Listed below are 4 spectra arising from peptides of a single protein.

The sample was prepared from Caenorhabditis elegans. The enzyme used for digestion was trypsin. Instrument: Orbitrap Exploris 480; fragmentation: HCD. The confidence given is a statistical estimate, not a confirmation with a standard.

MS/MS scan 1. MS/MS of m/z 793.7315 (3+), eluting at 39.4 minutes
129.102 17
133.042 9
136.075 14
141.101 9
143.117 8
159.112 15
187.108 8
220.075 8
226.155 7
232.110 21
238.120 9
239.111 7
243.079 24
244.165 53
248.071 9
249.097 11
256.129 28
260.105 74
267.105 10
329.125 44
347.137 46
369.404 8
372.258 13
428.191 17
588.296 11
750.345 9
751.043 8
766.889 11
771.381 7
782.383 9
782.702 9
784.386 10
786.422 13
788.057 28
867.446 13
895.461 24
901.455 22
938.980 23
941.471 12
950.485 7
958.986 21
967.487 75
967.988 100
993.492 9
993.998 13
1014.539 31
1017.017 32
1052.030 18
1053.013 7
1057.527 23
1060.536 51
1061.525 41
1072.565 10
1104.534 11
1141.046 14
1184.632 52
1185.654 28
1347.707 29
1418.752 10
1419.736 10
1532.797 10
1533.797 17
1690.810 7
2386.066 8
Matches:
* VC[Carbamidomethyl]SVGSGSLNAYGILDNHYKPK, probability 0.99
Fragment annotation: 244.165 y2, 372.258 y3, 786.422 y6, 901.455 y7, 1014.539 y8, 1184.632 y10, 1347.707 y11, 1418.752 y12, 1532.797 y13, 766.889 y13 2+, 895.461 y16 2+, 938.980 y17 2+, 967.487 y18 2+, 1017.017 y19 2+, 1060.536 y20 2+, 260.105 b2, 347.137 b3, 129.102 y1-H2O, 226.155 y2-H2O, 958.986 y18-NH3 2+, 1052.030 y20-NH3 2+, 329.125 b3-H2O, 428.191 b4-H2O, 232.110 a2, 788.057 precursor-NH3 3+, 159.112 internal SV-CO, 187.108 internal SV, 133.042 imm. C(cam), 136.075 imm. Y, 967.988 y18 2+ iso1, 1533.797 y13 iso1

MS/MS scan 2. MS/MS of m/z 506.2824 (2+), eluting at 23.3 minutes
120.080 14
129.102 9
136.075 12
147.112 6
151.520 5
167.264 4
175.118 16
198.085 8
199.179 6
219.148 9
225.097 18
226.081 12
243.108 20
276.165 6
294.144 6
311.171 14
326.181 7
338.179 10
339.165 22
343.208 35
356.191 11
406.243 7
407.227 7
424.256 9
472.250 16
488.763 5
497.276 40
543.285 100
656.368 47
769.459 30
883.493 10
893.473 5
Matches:
* QNLIAEPAR, probability 0.99
Fragment annotation: 175.118 y1, 343.208 y3, 472.250 y4, 543.285 y5, 656.368 y6, 769.459 y7, 883.493 y8, 243.108 b2, 356.191 b3, 326.181 y3-NH3, 225.097 b2-H2O, 226.081 b2-NH3, 338.179 b3-H2O, 339.165 b3-NH3, 497.276 precursor-H2O 2+

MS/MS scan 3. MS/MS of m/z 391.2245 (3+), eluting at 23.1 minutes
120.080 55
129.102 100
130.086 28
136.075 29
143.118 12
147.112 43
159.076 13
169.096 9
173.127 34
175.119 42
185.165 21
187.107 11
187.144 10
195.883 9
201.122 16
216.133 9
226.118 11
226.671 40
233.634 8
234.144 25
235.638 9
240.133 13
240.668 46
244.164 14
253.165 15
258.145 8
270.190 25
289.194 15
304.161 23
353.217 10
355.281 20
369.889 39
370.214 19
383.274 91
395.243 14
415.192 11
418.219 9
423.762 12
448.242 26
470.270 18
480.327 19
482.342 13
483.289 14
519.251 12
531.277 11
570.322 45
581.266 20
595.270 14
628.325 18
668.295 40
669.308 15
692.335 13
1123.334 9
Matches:
* IRLPPM[Oxidation]DVSK, probability 0.90
Fragment annotation: 147.112 y1, 234.144 y2, 448.242 y4, 595.270 y5, 692.335 y6, 270.190 b2, 383.274 b3, 480.327 b4, 240.668 b4 2+, 289.194 b5 2+, 129.102 y1-H2O, 130.086 y1-NH3, 216.133 y2-H2O, 531.277 y5-CH4SO, 628.325 y6-CH4SO, 253.165 b2-NH3, 355.281 a3, 369.889 precursor-CH4SO 3+

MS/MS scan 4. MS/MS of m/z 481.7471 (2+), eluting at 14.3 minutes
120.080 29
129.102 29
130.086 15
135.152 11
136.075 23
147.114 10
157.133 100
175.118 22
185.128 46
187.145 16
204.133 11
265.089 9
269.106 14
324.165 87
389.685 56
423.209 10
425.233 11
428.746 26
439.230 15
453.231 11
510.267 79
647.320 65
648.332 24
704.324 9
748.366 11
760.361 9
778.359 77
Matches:
* AIMHATYR, probability 0.99
Fragment annotation: 175.118 y1, 439.230 y3, 510.267 y4, 647.320 y5, 324.165 y5 2+, 778.359 y6, 389.685 y6 2+, 185.128 b2, 453.231 b4, 760.361 y6-H2O, 157.133 a2, 425.233 a4, 269.106 internal MH, 136.075 imm. Y

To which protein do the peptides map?
Proteasome subunit pbs-5 (pbs-5, Q9XUV0).

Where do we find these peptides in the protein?
QNLIAEPAR (21-29), VCSVGSGSLNAYGILDNHYKPK (196-217), AIMHATYR (230-237), IRLPPMDVSK (256-265).

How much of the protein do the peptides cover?
Sequence coverage is 17% (49 of 284 residues).